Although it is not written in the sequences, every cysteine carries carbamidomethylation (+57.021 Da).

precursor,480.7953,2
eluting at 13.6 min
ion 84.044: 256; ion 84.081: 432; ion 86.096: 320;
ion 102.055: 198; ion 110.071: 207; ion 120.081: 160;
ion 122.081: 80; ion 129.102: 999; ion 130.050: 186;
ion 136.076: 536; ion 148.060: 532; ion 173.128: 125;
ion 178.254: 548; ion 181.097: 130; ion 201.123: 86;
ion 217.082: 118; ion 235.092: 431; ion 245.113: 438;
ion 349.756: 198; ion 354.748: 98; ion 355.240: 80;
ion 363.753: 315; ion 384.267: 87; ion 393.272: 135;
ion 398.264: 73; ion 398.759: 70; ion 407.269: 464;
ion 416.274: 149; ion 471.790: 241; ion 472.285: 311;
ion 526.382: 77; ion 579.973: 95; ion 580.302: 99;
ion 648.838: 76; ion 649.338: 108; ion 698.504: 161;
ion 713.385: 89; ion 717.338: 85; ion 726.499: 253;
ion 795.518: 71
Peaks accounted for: 148.060 (y1) | 235.092 (y2) | 526.382 (b4) | 726.499 (b6) | 363.753 (b6²⁺) | 407.269 (b7²⁺) | 130.050 (y1-H2O) | 217.082 (y2-H2O) | 354.748 (b6-H2O²⁺) | 355.240 (b6-NH3²⁺) | 795.518 (b7-H2O) | 398.264 (b7-H2O²⁺) | 398.759 (b7-NH3²⁺) | 698.504 (a6) | 471.790 (p-H2O²⁺) | 472.285 (p-NH3²⁺) | 84.044 (E-H2O immonium) | 84.081 (K-NH3 immonium) | 86.096 (L/I immonium) | 102.055 (E immonium)
Possible sequences: {"KRKLSLSE": 0.90}
Calculated mass: 959.5764 Da
Share of listed intensity explained: 51%
Protein: Cytokine-like nuclear factor N-PAC (GLYR1, Q49A26)
Location: 126-133
Species: Homo sapiens
Neutral mass: 959.576 Da
Residues the ladder does not order: K1-L4, S5-L6

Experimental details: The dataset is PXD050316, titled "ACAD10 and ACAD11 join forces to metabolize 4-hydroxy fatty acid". The sample comes from Homo sapiens. Sample conditions: material: cell lysate affinity pull-down; extract: anti-HA pull-down. The sample was digested using Glu-C. Spectra from Orbitrap Fusion Lumos, fragmentation method HCD.